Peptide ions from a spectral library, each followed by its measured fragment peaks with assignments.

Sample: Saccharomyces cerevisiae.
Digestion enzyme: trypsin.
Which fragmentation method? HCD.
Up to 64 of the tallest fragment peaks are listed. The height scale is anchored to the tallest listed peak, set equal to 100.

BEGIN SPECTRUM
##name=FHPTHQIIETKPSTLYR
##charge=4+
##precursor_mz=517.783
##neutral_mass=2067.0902
       m/z       Int.      label
   736.401        100         y6
   129.103         75
   285.136         63         b2
   110.072         49     imm(H)
   257.141         26         a2
   268.109         26
   166.062         25
   368.704         23      y6^2+
   639.347         23         y5
   230.151         15 TK internal
   577.315         13 PTHQI internal
   212.119         13
   464.227         13 PTHQ internal
   281.053         11
   120.081         11     imm(F)
   175.119         10         y1
   552.315          9         y4
   101.071          9     imm(Q)
   965.549          8         y8
   374.681          8      b6^2+
   299.063          7
   595.327          7     y15^3+
  1094.585          7         y9
   415.040          7
   718.388          6      y6-18
   604.341          6     y10^2+
   819.432          6
   690.400          6 PTHQII internal
   149.045          6
   171.113          5
   864.491          5         y7
   266.127          5 HQ internal
   538.792          5   y9-18^2+
   620.298          5         b5
   621.328          5      y5-18
   136.076          4     imm(Y)
   319.165          4
   451.268          4         y3
   920.485          4
   221.086          4
   716.408          4  y12-17^2+
   212.141          4 TK-18 internal
   431.226          4      b7^2+
   214.155          4
   529.296          4     y13^3+
   793.941          4 y13^2+ isotope
   301.147          4
   336.168          4 HPT internal
   353.195          4
  1207.681          4        y10
   197.129          3
   417.230          3
   157.097          3
   547.796          3      y9^2+
   483.273          3      y8^2+
   903.473          3
   602.285          3      b5-18
   724.914          3     y12^2+
   432.753          3      y7^2+
   902.479          3
   793.442          3     y13^2+
   199.182          3
   560.301          3
   720.365          3
END SPECTRUM
Estimated confidence: 0.99

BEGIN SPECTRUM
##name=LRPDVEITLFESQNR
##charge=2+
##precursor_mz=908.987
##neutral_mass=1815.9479
       m/z       Int.      label
   129.103        100
   186.124         59
   253.168         55      b2-17
   482.275         50         b4
  1504.791         40
  1547.772         39        y13
  1335.714         37        y11
   892.468         34
  1505.812         34
   101.058         33
   891.483         30
   900.475         28 parent-17^2+
   270.193         25         b2
   120.081         22     imm(F)
   101.002         22
  1037.583         22         b9
   175.120         21         y1
   110.072         21
   136.076         20
  1313.724         20        b11
   504.255         20         y4
   885.485         18
   994.509         15         y8
  1549.794         15
  1437.540         15
  1108.577         14
  1107.587         14         y9
   899.988         13 parent-18^2+
   586.261         13
  1236.618         12        y10
   101.113         12
   147.114         12
   100.993         12
   640.362         12
   709.417         11
   101.049         11
   211.145         11
   296.172         11
   864.462         11
   740.397         10
   765.421         10
   949.536         10
   213.089         10
   708.419         10
   622.358         10
  1053.573         10
   710.391          9         b6
   101.072          9     imm(Q)
   581.342          9         b5
   276.135          9
   745.369          8
   226.120          8
   441.201          8 PDVE internal
   115.087          8
   551.317          8
   737.386          8
   699.356          8
   893.454          8         y7
   101.105          8
   216.100          8
   235.074          8
   627.307          8
   258.144          8
   523.293          8
END SPECTRUM
Estimated confidence: 0.99